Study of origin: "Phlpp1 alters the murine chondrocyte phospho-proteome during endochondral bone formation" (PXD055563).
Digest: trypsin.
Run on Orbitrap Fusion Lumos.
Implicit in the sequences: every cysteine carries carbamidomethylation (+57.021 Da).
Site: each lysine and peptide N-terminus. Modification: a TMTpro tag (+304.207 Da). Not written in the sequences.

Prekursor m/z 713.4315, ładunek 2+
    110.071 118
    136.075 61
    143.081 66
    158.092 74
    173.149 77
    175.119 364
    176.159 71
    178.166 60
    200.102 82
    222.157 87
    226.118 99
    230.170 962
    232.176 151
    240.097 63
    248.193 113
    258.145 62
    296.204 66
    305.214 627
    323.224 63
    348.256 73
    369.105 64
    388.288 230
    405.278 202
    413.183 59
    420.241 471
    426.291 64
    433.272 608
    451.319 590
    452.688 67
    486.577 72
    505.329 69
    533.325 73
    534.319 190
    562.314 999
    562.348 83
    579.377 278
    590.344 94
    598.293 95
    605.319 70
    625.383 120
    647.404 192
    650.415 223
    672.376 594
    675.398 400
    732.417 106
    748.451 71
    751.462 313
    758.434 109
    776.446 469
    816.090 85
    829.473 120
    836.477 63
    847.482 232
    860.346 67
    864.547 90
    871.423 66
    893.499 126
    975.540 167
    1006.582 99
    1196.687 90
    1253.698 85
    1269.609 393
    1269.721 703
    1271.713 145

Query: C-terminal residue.
K, that is, lysine.

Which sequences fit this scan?
QEITAQK
Chance of being right: 99%

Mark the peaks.
562.314 b2
305.214 tag ion
433.272 b1
451.319 y1
776.446 b4
675.398 b3
751.462 y4
579.377 y2
847.482 b5
650.415 y3
405.278 a1
647.404 a3
534.319 a2
975.540 b6
829.473 b5-H2O
758.434 b4-H2O
864.547 y5
562.348 y2-NH3
200.102 int(AQ)
748.451 a4

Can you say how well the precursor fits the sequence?
The error is 0.0 ppm relative to the theoretical m/z of 713.4315.

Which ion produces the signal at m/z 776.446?
That's b4 at m/z 776.446, in other words the first 4 residues (QEIT), charge 1+.

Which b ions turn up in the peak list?
b1, b2, b3, b4, b5 and b6.

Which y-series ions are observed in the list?
y1, y2, y3, y4 and y5.